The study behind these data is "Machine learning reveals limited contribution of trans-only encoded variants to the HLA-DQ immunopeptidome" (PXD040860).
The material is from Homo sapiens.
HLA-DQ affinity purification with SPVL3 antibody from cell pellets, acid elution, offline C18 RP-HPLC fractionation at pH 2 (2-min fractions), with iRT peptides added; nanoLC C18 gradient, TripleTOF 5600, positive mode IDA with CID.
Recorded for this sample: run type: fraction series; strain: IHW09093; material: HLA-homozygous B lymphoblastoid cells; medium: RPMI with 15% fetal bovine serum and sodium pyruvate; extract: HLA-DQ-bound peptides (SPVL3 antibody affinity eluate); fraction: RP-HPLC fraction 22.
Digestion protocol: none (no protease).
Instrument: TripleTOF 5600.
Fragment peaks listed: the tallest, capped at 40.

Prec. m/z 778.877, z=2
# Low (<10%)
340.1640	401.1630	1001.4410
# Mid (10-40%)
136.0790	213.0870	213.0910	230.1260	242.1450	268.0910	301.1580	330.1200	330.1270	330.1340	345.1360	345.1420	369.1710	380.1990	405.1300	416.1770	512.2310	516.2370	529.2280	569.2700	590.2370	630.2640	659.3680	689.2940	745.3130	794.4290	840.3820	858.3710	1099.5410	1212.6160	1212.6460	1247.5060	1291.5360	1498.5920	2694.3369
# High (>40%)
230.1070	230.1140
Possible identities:
1) DDVAQTDLLQIDPN	99%
Molecular formula: C65H105N17O27 | Intensity explained: 42% | Bonds covered: 9 of 13 | Protein: Amino acid transporter heavy chain SLC3A2 (SLC3A2, P08195) | Taxon: Homo sapiens | Observed mass: 1555.739 Da
Explained peaks: {"y2": 230.1140, "y3": 345.1420, "b3": 330.1270, "internal AQTD": 416.1770, "b5": 529.2280, "b8-H2O": 840.3820, "y7-H2O": 794.4290, "y2-NH3": 213.0870, "b11": 1212.6160, "b10": 1099.5410, "b8": 858.3710, "b7": 745.3130, "b6": 630.2640, "y5-NH3": 569.2700, "b4": 401.1630}